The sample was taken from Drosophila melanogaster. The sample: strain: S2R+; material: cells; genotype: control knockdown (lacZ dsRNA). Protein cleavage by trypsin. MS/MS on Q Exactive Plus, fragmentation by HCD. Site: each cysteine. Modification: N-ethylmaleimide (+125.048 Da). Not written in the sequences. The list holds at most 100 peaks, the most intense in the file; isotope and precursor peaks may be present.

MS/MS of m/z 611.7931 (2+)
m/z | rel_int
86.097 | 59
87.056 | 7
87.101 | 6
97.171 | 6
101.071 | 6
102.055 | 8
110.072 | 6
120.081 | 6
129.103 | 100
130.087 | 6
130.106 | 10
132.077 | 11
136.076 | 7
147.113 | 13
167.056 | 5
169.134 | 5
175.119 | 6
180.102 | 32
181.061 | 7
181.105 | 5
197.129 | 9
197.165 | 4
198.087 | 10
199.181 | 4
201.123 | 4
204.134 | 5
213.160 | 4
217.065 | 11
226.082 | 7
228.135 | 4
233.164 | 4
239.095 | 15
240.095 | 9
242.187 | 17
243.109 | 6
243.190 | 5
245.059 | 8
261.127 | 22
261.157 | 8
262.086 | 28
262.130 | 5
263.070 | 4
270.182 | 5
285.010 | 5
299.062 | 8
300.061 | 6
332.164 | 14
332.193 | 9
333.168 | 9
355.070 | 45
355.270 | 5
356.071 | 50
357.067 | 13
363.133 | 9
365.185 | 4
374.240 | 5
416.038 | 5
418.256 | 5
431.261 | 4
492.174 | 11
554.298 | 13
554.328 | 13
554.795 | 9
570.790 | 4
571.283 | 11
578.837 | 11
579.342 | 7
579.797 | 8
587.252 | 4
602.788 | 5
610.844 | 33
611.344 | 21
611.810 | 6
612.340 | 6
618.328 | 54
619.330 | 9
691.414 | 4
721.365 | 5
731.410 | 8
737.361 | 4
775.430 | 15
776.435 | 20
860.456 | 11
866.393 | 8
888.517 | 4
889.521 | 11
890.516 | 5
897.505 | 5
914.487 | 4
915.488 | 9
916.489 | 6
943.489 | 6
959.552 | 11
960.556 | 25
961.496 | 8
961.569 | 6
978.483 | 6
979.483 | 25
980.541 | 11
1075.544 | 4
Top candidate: M[+15.9949]NTEIPM[+15.9949]LNK
Reliability: 99%
Modifications: oxidation on M1 and oxidation on M7
Mass error: -1.4 ppm
Bond coverage: 8 of 9
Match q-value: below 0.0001
From protein: Nucleoprotein TPR (Mgtor, A1Z8P9)
Measured neutral mass: 1221.572 Da
Residues the ladder does not order: P6-M7
Fragment annotation:
m/z 86.097: L/I immonium
m/z 87.056: N immonium
m/z 87.101: L/I immonium+i
m/z 102.055: E immonium
m/z 129.103: y1-H2O
m/z 130.087: y1-NH3
m/z 130.106: y1-H2O+i
m/z 147.113: y1
m/z 198.087: b2-CH4SO
m/z 245.059: b2-NH3
m/z 261.157: y2
m/z 262.086: b2
m/z 363.133: b3
m/z 374.240: y3
m/z 492.174: b4
m/z 554.328: y5-CH4SO
m/z 579.797: parent-CH4SO²⁺
m/z 587.252: b5-H2O
m/z 602.788: parent-H2O²⁺
m/z 618.328: y5
m/z 619.330: y5+i
m/z 731.410: y6
m/z 860.456: y7
m/z 897.505: y8-CH4SO
m/z 943.489: y8-H2O
m/z 961.496: y8
m/z 1075.544: y9
Likely co-fragmented peptide: LM[+15.9949]AIGTQTGALK, charge 2, m/z 610.34; its peaks: b2 261.127, b3 332.164, y8 775.430, y9 888.517, y10 959.552